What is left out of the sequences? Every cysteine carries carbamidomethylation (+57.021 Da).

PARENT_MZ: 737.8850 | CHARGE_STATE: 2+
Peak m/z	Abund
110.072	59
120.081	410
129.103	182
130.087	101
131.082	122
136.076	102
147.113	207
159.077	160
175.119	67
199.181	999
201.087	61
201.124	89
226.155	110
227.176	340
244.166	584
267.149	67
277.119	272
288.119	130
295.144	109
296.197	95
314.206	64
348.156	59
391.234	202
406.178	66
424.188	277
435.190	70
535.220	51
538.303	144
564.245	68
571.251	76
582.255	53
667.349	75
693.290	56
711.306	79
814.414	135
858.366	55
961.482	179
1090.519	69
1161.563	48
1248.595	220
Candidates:
1. LLSAEFFEFFPK (near certain)
Chemical formula: C75H103N13O18
Calculated monoisotopic mass: 1473.7544 Da
Explained intensity: 89%
Cleavages seen: 10 of 11
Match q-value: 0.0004
Residues the ladder does not order: none
Fragment matches:
120.081,immonium F
129.103,y1-H2O
130.087,y1-NH3
131.082,internal SA-CO
147.113,y1
159.077,internal SA
199.181,a2
201.087,internal AE
201.124,internal LS
226.155,y2-H2O
227.176,b2
244.166,y2
267.149,internal FF-CO
277.119,internal EF
288.119,internal SAE
295.144,internal FF
296.197,b3-H2O
314.206,b3
348.156,internal AEF
391.234,y3
406.178,internal EFF-H2O
424.188,internal EFF
435.190,internal SAEF
538.303,y4
667.349,y5
814.414,y6
961.482,y7
1090.519,y8
1161.563,y9
1248.595,y10

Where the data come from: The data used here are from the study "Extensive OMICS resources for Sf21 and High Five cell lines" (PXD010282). Organisms in this study: Spodoptera frugiperda and Trichoplusia ni. Sample details: strain: Sf21; material: cells; extract: tryptic peptides, high pH reversed-phase prefractionated; method: MaxQuant Andromeda peak list, HCD FTMS. The proteins were cleaved with trypsin. Processing: isotope clusters collapsed and converted to charge 1; other peaks left as measured.